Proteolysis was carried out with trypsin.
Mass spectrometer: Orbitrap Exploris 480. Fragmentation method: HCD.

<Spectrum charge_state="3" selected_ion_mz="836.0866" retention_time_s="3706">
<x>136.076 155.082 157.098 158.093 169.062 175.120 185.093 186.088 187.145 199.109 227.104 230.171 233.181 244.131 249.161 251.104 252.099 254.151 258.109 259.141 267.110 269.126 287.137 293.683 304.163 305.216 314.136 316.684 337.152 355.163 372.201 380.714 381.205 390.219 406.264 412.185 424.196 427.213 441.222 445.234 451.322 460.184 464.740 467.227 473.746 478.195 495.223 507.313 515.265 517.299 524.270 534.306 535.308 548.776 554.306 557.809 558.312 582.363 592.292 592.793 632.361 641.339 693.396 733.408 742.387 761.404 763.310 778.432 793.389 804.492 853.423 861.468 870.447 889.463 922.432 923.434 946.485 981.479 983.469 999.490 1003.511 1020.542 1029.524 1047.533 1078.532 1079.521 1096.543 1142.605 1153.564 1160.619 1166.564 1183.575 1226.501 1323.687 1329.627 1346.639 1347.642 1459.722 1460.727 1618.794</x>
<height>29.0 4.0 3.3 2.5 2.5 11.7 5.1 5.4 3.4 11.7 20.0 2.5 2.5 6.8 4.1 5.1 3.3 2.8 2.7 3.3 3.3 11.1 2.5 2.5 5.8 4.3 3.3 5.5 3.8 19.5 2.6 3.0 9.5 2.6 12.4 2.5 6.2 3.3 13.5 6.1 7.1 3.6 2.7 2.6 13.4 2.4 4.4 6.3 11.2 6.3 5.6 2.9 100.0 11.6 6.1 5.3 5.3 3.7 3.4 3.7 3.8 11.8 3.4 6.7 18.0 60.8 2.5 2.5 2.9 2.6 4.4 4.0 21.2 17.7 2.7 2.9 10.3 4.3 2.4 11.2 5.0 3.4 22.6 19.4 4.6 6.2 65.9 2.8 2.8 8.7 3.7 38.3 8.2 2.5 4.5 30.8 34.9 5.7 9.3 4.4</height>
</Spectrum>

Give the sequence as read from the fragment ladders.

Taking the precursor at m/z 836.0866 with its charge of 3+, we get a neutral mass of 2505.238 Da.

The y ladder begins at 19.018 (water plus a proton) and is read from the C-terminus:
y1 175.120: +156.102 = R
y2 304.163: +129.043 = E
y3 441.222: +137.059 = H
y4 554.306: +113.084 = L/I
y5 641.339: +87.033 = S
y6 742.387: +101.048 = T
y7 870.447: +128.060 = Q
y8 999.490: +129.043 = E
y9 1096.543: +97.053 = P
y10 1183.575: +87.032 = S
y11 1346.639: +163.064 = Y
y12 1459.722: +113.083 = L/I
Last y ion to MH+: 1046.52 = an unassigned stretch

b-ion series, N-terminus onward, starting at 1.007 (a proton):
b1 406.264: +405.257 = T with the terminal +304.21
b2 535.308: +129.044 = E
b3 632.361: +97.053 = P
b4 761.404: +129.043 = E
b5 889.463: +128.059 = Q
b6 946.485: +57.022 = G
b7 1047.533: +101.048 = T
b8 1160.619: +113.086 = L/I
b9 1323.687: +163.068 = Y

The matched peptide is (tmtpro)-TEPEQGTLYSPEQTSLHER, calculated mass 2505.231 Da. The ladders do not distinguish L from I.

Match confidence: 0.99
What each peak is: Y immonium at 136.076, internal-SP-CO at 157.098, y1-NH3 at 158.093, y1 at 175.120, internal-SP at 185.093, internal-QG at 186.088, internal-EP-CO at 199.109, internal-EP at 227.104, internal-YS at 251.104, internal-EQ at 258.109, internal-HE at 267.110, y2-NH3 at 287.137, y2 at 304.163, intact tag at 305.216, internal-SPE at 314.136, internal-PEQ-H2O at 337.152, internal-PEQ at 355.163, b1 at 406.264, internal-PEQG at 412.185, y3-NH3 at 424.196, y7-NH3++ at 427.213, y3 at 441.222, internal-SLHE at 467.227, a2 at 507.313, b2-H2O at 517.299, b2 at 535.308, y9++ at 548.776, y4 at 554.306, y10++ at 592.292, y10++ M+1 at 592.793, b3 at 632.361, y5 at 641.339, a4 at 733.408, y6 at 742.387, b4 at 761.404, y7-NH3 at 853.423, a5 at 861.468, y7 at 870.447, b5 at 889.463, b6 at 946.485, y8-H2O at 981.479, y8 at 999.490, b7-H2O at 1029.524, b7 at 1047.533, y9-H2O at 1078.532, y9-NH3 at 1079.521, y9 at 1096.543, b8-H2O at 1142.605, b8 at 1160.619, b18++ at 1166.564, y10 at 1183.575, b9 at 1323.687, y11 at 1346.639, y11 M+1 at 1347.642, y12 at 1459.722, y12 M+1 at 1460.727, b12-H2O at 1618.794